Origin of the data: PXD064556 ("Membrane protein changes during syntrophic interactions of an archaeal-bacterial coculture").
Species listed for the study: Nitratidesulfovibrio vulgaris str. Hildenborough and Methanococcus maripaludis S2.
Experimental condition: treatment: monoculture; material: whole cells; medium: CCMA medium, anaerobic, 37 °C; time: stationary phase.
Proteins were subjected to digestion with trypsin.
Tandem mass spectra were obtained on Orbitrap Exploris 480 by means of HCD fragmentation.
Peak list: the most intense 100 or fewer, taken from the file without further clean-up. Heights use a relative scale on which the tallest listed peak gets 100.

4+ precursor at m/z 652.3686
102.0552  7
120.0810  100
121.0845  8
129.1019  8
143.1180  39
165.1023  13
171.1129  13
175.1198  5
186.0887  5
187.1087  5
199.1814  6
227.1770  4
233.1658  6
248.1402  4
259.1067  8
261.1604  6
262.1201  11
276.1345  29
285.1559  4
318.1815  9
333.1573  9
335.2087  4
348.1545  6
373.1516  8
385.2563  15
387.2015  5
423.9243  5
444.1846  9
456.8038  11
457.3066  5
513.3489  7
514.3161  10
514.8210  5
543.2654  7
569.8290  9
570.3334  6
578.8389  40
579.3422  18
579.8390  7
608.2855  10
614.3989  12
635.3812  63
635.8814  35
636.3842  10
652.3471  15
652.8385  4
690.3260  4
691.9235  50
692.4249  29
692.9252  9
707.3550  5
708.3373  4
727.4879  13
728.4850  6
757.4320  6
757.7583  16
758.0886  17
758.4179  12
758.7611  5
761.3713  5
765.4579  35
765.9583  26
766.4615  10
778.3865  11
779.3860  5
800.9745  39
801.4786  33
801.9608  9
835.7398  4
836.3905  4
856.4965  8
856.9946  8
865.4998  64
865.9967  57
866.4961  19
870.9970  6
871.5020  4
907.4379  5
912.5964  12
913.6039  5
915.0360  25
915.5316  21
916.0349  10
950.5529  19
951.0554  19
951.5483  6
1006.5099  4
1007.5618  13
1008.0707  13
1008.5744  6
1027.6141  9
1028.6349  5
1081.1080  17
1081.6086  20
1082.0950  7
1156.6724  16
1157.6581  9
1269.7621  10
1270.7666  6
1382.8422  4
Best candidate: GLFQFNAVEAFLIEDGKLTKPLR - near certain, 99%
Theoretical neutral mass: 2605.4268 Da; Backbone bonds with an ion: 19 of 22; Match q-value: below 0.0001; Source protein: Modulator of DNA gyrase (MMP1488, Q6LX64); Order not fixed by the main ion series: G1-L2, G16-K17, P21-L22
Ions assigned: 175.12 y1 +R; 385.26 y3 +PL; 513.35 y4 +K; 614.40 y5 +T; 727.49 y6 +L; 912.60 y8 +GK; 456.80 y8++; 1027.61 y9 +D; 514.32 y9++; 1156.67 y10 +E; 578.84 y10++; 1269.76 y11 +I; 635.38 y11++; 423.92 y11+++; 1382.84 y12 +L; 691.92 y12++; 765.46 y13++ +F; 800.97 y14++ +A; 865.50 y15++ +E; 915.04 y16++ +V; 950.55 y17++ +A; 1007.56 y18++ +N; 1081.11 y19++ +F; 171.11 b2 +GL; 318.18 b3 +F; 707.36 b6 +QFN; 778.39 b7 +A; 1006.51 b9 +VE; 569.83 y10-H2O++; 856.50 y15-H2O++; 690.33 b6-NH3; 761.37 b7-NH3; 143.12 a2; 186.09 internal NA; 199.18 internal LI-CO; 227.18 internal LI; 233.17 internal LF-CO; 248.14 internal FQ-CO; 261.16 internal LF; 262.12 internal FN; 276.13 internal FQ; 285.16 internal NAV; 333.16 internal FNA; 348.15 internal EAF; 102.06 imm E; 120.08 imm F; 121.08 imm F isotope; 457.31 y8++ isotope; 514.82 y9++ isotope; 570.33 y10-H2O++ isotope; 579.34 y10++ isotope; 579.84 y10++ 2nd isotope; 635.88 y11++ isotope; 636.38 y11++ 2nd isotope; 692.42 y12++ isotope; 692.93 y12++ 2nd isotope; 728.49 y6 isotope; 765.96 y13++ isotope; 766.46 y13++ 2nd isotope; 779.39 b7 isotope; 801.48 y14++ isotope; 856.99 y15-H2O++ isotope; 866.00 y15++ isotope; 866.50 y15++ 2nd isotope; 913.60 y8 isotope; 915.53 y16++ isotope; 916.03 y16++ 2nd isotope; 951.06 y17++ isotope; 1008.07 y18++ isotope; 1008.57 y18++ 2nd isotope; 1081.61 y19++ isotope; 1270.77 y11 isotope